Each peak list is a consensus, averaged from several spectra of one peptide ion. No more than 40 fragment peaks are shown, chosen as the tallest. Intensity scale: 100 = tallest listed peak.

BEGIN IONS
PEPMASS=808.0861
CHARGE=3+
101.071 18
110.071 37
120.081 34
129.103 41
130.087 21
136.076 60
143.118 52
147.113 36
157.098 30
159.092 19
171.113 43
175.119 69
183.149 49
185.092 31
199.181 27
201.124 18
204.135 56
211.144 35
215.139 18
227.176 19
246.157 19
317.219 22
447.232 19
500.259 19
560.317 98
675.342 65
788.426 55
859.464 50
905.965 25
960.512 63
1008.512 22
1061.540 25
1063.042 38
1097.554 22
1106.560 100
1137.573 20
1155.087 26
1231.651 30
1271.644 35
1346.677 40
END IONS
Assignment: LPSGGSIVIDSTEALTAIDINSAR with a sodium ion in place of a proton (+21.982 Da) (unlocalised) - 0.99
Protein: Ribonuclease E (rne, P21513)
Position in protein: 285-308
Taxon: Escherichia coli
Annotation:
- internal PS-CO, 157.098
- y1, 175.119
- a2, 183.149
- internal PS, 185.092
- internal SI, 201.124
- b2, 211.144
- internal LT, 215.139
- y2, 246.157
- y4, 447.232
- y5, 560.317
- y6, 675.342
- y7, 788.426
- y8, 859.464
- y17²⁺, 905.965
- y9, 960.512
- y21²⁺, 1063.042
- y22-H2O²⁺, 1097.554
- y22²⁺, 1106.560
- y23²⁺, 1155.087

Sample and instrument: Organism of origin: Escherichia coli. Note that fragmentation was by HCD.